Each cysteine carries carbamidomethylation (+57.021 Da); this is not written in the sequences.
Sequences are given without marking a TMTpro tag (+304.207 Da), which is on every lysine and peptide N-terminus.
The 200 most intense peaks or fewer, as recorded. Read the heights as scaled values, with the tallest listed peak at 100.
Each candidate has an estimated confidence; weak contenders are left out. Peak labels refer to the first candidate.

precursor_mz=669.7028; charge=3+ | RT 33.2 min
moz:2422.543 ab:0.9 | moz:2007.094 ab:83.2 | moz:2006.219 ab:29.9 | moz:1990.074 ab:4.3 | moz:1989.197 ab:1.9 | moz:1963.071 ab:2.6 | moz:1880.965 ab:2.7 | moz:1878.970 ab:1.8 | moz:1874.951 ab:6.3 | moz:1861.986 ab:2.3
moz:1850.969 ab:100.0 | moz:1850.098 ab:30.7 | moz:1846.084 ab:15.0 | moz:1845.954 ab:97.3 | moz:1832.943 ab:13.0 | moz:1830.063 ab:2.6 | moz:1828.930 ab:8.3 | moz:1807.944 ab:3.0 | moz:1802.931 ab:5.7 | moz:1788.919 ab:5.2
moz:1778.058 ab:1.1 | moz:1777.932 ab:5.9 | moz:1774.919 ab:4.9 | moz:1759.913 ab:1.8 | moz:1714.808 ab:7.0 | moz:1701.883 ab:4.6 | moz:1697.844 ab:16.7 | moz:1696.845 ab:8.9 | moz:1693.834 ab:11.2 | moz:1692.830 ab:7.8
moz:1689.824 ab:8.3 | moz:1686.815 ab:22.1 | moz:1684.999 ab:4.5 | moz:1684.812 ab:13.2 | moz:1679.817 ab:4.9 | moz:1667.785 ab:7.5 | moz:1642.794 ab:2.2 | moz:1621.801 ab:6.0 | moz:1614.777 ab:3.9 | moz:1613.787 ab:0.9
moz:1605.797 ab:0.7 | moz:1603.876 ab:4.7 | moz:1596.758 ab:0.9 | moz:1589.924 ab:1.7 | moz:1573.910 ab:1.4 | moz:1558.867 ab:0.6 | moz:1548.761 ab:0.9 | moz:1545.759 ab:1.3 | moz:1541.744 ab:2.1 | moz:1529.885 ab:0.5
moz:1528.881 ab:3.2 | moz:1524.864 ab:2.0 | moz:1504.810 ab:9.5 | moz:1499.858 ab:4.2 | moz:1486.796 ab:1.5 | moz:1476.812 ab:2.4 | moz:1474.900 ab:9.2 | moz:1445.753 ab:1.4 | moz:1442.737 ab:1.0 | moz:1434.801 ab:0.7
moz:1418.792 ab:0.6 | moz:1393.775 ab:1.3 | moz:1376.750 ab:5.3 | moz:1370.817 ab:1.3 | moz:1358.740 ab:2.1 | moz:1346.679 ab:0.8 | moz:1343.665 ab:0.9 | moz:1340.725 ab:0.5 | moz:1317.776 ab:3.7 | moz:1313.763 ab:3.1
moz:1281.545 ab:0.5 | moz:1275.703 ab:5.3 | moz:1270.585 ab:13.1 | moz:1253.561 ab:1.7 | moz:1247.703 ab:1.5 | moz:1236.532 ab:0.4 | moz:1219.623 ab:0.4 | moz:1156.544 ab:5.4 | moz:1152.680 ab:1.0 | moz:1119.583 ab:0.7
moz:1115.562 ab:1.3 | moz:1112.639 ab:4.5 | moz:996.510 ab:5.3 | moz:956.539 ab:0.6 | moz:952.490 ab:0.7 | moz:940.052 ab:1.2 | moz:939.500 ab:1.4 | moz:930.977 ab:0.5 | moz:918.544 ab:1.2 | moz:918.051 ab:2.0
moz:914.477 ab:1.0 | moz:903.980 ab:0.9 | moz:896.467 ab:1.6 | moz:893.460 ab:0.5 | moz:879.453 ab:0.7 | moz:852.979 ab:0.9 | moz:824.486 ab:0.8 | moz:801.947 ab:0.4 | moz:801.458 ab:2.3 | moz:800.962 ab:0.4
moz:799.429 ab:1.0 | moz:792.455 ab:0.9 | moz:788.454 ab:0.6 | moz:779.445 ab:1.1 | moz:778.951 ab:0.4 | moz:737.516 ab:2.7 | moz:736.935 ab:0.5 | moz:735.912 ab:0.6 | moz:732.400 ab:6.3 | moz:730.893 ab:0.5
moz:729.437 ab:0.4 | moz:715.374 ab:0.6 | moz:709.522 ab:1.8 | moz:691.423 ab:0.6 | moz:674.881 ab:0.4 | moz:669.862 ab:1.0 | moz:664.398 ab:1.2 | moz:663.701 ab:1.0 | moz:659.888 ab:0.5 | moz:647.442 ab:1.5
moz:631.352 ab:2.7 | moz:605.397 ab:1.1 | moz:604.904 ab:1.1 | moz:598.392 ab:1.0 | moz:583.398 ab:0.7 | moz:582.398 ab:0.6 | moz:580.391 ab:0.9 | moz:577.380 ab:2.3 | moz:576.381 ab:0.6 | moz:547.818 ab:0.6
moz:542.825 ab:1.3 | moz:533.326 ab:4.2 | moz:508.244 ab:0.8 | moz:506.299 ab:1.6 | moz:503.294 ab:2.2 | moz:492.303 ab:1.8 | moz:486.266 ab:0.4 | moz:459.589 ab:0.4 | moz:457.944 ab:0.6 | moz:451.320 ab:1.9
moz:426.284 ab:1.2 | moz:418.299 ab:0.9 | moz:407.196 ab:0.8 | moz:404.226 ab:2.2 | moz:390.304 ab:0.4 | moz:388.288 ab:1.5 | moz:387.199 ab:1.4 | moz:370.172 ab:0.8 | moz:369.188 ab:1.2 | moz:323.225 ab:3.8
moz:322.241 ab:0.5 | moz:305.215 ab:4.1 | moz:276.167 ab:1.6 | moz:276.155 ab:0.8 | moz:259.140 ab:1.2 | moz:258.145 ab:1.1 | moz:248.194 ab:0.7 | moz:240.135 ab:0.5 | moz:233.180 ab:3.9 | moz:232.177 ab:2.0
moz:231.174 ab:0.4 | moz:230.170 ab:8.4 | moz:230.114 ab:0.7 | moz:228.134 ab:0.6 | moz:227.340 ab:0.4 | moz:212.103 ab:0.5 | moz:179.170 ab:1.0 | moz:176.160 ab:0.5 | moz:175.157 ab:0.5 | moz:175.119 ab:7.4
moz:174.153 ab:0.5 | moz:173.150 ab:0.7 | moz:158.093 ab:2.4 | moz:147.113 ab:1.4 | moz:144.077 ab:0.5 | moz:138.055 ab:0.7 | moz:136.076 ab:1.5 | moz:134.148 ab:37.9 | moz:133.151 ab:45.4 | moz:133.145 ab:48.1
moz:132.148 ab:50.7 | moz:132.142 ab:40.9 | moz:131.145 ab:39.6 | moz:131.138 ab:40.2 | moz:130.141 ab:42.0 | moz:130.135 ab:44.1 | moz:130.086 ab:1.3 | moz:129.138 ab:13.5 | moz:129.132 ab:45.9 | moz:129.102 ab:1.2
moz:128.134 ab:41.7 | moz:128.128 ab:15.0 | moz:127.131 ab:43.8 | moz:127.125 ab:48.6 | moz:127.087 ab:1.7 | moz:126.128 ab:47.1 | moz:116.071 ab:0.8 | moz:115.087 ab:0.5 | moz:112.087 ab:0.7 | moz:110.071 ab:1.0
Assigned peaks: 112.087: immonium R-NH3; 126.128: reporter ion; 127.125: reporter ion; 127.131: reporter ion; 128.128: reporter ion; 128.134: reporter ion; 129.132: reporter ion; 129.138: reporter ion; 130.135: reporter ion; 130.141: reporter ion; 131.138: reporter ion; 131.145: reporter ion; 132.142: reporter ion; 132.148: reporter ion; 133.145: reporter ion; 133.151: reporter ion; 134.148: reporter ion; 136.076: immonium Y; 158.093: y1-NH3; 175.119: y1; 259.140: y2-NH3; 276.167: y2; 305.215: tag ion; 387.199: y3-NH3; 404.226: y3; 426.284: b2++; 486.266: y4-NH3; 503.294: y4; 506.299: b3++; 547.818: b4-H2O++; 631.352: y5; 663.701: prec-H2O+++; 709.522: a1; 715.374: y6-NH3; 732.400: y6; 737.516: b1; 996.510: y8; 1112.639: b4; 1156.544: y9; 1247.703: a5; 1253.561: y10-NH3; 1270.585: y10; 1275.703: b5; 1358.740: b6-H2O; 1376.750: b6; 1476.812: a7; 1486.796: b7-H2O; 1504.810: b7; 1603.876: b8; 2007.094: prec
Top hit: KNCTYTQVQTR
Posterior probability: 0.90
PTMs: only the fixed ones
Theoretical neutral mass: 2006.0864 Da
Explained intensity: 58%
Cleavages seen: 10 of 10
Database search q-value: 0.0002
Measured neutral mass: 2006.087 Da
Order taken from the database: none

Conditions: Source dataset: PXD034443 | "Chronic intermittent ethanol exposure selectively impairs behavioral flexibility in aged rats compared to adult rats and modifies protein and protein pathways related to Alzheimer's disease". Species: Rattus norvegicus. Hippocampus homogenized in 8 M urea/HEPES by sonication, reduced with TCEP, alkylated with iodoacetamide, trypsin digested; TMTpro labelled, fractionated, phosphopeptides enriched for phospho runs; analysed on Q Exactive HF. Recorded for this sample: material: hippocampus; time: young adult (8 weeks old at start); tmt mix: ethanol gavage and water gavage rats; fraction: 12. Peptides were generated by digestion with trypsin. The instrument was Q Exactive HF.